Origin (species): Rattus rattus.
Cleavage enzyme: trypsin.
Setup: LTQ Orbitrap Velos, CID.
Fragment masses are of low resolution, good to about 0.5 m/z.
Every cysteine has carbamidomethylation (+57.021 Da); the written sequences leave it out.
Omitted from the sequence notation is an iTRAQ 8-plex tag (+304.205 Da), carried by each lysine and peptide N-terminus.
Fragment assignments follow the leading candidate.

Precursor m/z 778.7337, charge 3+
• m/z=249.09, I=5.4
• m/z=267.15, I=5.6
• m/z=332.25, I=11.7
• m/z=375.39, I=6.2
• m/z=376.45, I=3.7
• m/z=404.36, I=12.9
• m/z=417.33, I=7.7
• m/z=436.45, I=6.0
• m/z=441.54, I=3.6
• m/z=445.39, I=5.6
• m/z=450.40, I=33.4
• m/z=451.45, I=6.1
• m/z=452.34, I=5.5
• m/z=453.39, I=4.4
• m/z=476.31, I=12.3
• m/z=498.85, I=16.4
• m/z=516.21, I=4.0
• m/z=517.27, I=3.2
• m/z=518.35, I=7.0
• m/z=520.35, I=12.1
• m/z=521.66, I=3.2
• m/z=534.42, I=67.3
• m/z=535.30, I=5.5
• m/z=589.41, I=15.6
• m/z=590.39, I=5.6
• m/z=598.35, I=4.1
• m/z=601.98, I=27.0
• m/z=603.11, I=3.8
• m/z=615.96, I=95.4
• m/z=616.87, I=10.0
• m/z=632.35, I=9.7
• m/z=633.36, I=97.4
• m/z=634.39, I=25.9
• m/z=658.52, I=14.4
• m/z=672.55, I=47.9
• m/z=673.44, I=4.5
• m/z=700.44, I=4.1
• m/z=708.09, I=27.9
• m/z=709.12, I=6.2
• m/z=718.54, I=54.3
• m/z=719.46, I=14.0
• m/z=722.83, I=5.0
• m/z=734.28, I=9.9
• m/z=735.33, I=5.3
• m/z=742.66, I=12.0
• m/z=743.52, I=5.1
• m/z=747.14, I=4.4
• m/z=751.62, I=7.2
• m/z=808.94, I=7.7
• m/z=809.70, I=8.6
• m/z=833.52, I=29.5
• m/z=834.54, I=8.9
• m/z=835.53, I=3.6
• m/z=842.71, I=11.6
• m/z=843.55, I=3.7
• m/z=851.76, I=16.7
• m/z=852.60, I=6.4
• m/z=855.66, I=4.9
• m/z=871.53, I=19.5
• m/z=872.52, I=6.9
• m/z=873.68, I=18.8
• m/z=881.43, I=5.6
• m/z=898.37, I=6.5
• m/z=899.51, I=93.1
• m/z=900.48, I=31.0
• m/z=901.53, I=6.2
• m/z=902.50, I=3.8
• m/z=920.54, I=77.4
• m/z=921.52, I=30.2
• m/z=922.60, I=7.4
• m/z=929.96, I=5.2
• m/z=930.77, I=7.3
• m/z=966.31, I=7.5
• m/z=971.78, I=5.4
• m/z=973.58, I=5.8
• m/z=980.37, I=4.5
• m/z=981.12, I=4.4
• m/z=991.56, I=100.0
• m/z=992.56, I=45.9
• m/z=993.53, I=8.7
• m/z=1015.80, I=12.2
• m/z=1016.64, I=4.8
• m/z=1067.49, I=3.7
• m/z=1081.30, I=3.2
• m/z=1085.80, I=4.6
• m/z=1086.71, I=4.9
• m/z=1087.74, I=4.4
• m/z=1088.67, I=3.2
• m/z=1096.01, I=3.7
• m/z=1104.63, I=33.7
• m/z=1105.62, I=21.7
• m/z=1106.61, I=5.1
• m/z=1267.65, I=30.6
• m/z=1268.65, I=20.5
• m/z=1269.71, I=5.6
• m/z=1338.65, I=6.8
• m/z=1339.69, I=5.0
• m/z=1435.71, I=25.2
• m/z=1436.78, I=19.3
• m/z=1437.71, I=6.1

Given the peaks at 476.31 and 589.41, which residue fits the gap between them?
The residue mass of leucine or isoleucine (L/I) is 113.08, which matches the gap of 113.10.

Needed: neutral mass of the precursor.
Computed: 2333.179 Da. Method: (m/z − 1.00728) × 3.

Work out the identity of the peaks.
375.39: y3 +TVR
476.31: y4 +T
589.41: y5 +I
833.52: y7 +DE
920.54: y8 +S
991.56: y9 +A
1104.63: y10 +L
1267.65: y11 +Y
1338.65: y12 +A
1435.71: y13 +P
851.76: y15^2+ +EH
404.36: b1 +V
518.35: b2 +N
633.36: b3 +D
899.51: b5 +EH
450.40: b5^2+
498.85: b6^2+ +P
534.42: b7^2+ +A
615.96: b8^2+ +Y
672.55: b9^2+ +L
708.09: b10^2+ +A
751.62: b11^2+ +S
808.94: b12^2+ +D
873.68: b13^2+ +E
700.44: y6-H2O
973.58: y9-H2O
842.71: y15-H2O^2+
742.66: b11-H2O^2+
871.53: a5
718.54: y6 or y13^2+
590.39: y5 M+1
834.54: y7 M+1
900.48: b5 M+1
921.52: y8 M+1
992.56: y9 M+1
1105.62: y10 M+1
1268.65: y11 M+1
1339.69: y12 M+1
1436.78: y13 M+1

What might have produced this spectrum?
1. VNDEHPAYLASDEITTVR | firm, 99%

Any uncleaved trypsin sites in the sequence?
No missed cleavages.

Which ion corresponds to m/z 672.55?
That's b9^2+ at m/z 672.55, in other words the first 9 residues (VNDEHPAYL), charge 2+.

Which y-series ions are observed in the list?
y3, y4, y5, y7, y8, y9, y10, y11, y12, y13 and y15.